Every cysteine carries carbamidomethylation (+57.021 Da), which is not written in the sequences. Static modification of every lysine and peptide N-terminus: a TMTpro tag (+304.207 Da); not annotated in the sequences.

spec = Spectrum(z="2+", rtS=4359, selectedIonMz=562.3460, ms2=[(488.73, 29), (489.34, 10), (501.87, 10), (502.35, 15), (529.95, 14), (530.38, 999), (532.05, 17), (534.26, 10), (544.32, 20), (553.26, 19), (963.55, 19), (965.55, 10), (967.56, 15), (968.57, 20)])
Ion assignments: -
Likeliest peptide: LM[+15.9949]TLLGR [60%]
Neutral mass: 1122.677 Da

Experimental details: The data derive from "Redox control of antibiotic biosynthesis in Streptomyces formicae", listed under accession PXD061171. Sample origin: Streptomyces formicae. Proteins were digested with trypsin. Acquisition: CID on Orbitrap Eclipse. The fragment scans are low resolution (about ±0.5 m/z).